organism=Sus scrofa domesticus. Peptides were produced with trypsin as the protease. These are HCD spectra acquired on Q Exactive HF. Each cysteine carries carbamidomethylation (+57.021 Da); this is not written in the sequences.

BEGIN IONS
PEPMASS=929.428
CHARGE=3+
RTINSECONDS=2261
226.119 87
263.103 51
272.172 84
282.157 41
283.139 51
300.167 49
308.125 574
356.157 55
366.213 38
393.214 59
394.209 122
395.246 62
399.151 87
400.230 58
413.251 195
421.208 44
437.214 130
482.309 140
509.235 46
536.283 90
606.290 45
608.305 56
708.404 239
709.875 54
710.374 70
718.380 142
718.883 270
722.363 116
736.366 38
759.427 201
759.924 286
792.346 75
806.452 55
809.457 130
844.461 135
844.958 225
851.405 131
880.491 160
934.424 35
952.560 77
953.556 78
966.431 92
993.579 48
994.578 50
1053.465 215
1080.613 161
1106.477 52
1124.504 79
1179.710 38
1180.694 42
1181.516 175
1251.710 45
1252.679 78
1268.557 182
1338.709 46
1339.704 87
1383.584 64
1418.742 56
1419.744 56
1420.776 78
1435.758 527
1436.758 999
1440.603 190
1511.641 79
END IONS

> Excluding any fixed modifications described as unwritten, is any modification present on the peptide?
No, none to report.

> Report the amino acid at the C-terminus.
Arginine, symbol R.

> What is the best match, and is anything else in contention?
{"GNKIPAGPAPDADAAGDSGASDEWVFDR": 0.99}

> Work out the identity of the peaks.
1053.465 (y8), 413.251 (b4), 1440.603 (y13), 1268.557 (y11), 1181.516 (y10), 851.405 (y6), 437.214 (y3), 394.209 (int PAGPA), 722.363 (y5), 966.431 (y7), 536.283 (y4), 399.151 (int PDAD), 226.119 (int PAG), 272.172 (a3), 1511.641 (y14), 1124.504 (y9), 1383.584 (y12), 806.452 (b9), 283.139 (b3-NH3), 300.167 (b3), 282.157 (b3-H2O)
Probable second peptide in the scan: SGYIPSGNSLATPEPIPR (2+), giving 308.125 (b3), 421.208 (b4), 482.309 (y4), 708.404 (y6), 809.457 (y7), 880.491 (y8), 993.579 (y9), 1080.613 (y10), 1338.709 (y13), 1435.758 (y14)